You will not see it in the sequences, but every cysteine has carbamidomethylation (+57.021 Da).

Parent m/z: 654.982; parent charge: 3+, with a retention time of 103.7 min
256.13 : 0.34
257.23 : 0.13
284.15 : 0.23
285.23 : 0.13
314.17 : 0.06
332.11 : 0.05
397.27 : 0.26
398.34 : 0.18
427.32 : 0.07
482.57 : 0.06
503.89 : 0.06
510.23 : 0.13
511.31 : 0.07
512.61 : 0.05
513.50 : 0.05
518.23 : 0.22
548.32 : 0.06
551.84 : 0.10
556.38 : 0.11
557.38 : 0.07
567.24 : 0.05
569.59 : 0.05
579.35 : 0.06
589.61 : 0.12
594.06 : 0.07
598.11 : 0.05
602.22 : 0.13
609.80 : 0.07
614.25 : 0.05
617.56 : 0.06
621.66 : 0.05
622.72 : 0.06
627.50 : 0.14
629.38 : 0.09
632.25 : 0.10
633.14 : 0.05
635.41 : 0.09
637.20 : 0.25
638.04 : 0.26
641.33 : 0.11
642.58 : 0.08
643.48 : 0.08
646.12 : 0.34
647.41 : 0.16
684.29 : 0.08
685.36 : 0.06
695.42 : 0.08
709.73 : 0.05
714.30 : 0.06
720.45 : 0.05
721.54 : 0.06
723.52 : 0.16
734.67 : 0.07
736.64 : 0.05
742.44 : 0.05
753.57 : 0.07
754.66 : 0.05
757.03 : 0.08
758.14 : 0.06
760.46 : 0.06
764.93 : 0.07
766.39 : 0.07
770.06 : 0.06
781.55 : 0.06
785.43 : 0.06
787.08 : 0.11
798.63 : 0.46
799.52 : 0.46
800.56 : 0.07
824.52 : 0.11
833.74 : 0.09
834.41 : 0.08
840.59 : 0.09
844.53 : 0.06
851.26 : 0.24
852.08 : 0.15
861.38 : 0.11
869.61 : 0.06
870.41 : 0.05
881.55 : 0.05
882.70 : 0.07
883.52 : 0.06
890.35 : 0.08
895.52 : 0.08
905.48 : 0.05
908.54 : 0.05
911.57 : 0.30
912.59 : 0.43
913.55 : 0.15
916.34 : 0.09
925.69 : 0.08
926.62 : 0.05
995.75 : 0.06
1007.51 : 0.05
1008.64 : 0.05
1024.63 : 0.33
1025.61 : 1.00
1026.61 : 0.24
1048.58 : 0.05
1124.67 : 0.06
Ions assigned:
518.23  y4+
647.41  y5+
760.46  y6+
861.38  y7+
753.57  b6+
551.84  b8++
602.22  b9++
723.52  b11++
629.38  y5-H2O+
Leading candidate: NFK(+8)PEEYWTIEGEFR(+10)
Confidence: fairly high, 90%
Competing matches: none in contention
Elemental formula: C79[13C]12H125N15[15N]6O27
Calculated mass: 1961.9278 Da
Share of listed intensity explained: 9%
Bond coverage: 5 of 14
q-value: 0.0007

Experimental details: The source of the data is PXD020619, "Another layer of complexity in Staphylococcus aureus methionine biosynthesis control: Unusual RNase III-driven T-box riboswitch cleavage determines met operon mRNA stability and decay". The sample under study is from Staphylococcus aureus subsp. aureus str. Newman. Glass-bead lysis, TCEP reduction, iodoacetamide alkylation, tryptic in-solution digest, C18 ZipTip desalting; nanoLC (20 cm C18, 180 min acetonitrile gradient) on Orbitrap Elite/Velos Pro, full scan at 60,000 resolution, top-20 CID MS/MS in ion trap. Peptides were produced with trypsin as the protease. Fragmentation was carried out by CID. MS2 resolution: low (0.5 m/z tolerance).